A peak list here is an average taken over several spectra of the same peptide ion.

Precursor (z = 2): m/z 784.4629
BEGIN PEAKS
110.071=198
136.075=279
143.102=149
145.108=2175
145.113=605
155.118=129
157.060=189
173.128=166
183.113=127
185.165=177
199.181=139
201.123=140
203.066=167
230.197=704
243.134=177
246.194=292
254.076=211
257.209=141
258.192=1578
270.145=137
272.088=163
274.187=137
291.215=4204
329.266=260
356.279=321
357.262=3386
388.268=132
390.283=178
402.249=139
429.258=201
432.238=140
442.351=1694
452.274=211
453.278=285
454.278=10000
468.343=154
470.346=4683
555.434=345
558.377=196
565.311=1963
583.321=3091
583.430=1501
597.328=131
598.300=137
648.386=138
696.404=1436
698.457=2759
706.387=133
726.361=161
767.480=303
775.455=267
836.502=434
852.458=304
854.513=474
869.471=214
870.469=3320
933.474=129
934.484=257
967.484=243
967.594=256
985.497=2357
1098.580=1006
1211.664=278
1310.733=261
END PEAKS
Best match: [iTRAQ4plex]-IVLLDSSLEYK[iTRAQ4plex]
Posterior probability: 99%
Chemical formula: C67[13C]6H122N14[15N]2O21; Bond coverage: 9 of 10; Order not fixed by the main ion series: none
Interpreted peaks: 454.278 -> y2, 470.346 -> b3, 291.215 -> y1, 357.262 -> b2, 870.469 -> y6, 583.321 -> y3, 698.457 -> b5, 985.497 -> y7, 145.108 -> intact tag, 565.311 -> y3-H2O, 442.351 -> a3, 258.192 -> b1, 583.430 -> b4, 696.404 -> y4, 1098.580 -> y8, 230.197 -> a1, 854.513 -> b7-H2O, 555.434 -> a4, 852.458 -> y6-H2O, 767.480 -> b6-H2O, 136.075 -> Imm-Y, 1211.664 -> y9, 775.455 -> p-H2O++, 1310.733 -> y10, 329.266 -> a2, 967.594 -> b8-H2O, 967.484 -> y7-H2O, 243.134 -> int(LE), 203.066 -> int(DS), 173.128 -> int(SL-CO), 201.123 -> int(SL), 274.187 -> y1-NH3, 597.328 -> y9-H2O++, 183.113 -> int(SL-H2O)

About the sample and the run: Sample origin: Plasmodium falciparum. The experiment used HCD for fragmentation.